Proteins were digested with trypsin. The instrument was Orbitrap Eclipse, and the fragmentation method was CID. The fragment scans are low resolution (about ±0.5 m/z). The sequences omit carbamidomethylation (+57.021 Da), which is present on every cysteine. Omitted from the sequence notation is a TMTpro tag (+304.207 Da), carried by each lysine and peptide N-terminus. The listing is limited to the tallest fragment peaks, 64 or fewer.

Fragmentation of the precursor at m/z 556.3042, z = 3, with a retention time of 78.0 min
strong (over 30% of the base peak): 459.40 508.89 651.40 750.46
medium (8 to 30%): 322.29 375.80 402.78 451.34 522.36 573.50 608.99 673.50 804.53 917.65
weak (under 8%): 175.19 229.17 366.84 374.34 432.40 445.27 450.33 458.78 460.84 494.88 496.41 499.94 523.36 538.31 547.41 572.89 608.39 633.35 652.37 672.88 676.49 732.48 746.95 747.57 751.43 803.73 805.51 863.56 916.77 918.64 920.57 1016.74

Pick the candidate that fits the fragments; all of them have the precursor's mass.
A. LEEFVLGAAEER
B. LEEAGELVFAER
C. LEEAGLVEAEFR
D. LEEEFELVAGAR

Pick C, LEEAGLVEAEFR.

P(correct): 99%
Peak assignments: 175.19 (y1), 322.29 (y2), 374.34 (b4^2), 375.80 (y6^2), 402.78 (b5^2), 432.40 (y7^2), 451.34 (y3), 459.40 (b6^2), 460.84 (y8^2), 496.41 (y9^2), 508.89 (b7^2), 522.36 (y4), 523.36 (y4 M+1), 547.41 (b2), 573.50 (b8^2), 608.99 (b9^2), 633.35 (y5-18), 651.40 (y5), 652.37 (y5 M+1), 673.50 (b10^2), 676.49 (b3), 746.95 (b11^2), 747.57 (b4), 750.46 (y6), 751.43 (y6 M+1), 804.53 (b5), 805.51 (b5 M+1), 863.56 (y7), 917.65 (b6), 918.64 (b6 M+1), 920.57 (y8), 1016.74 (b7)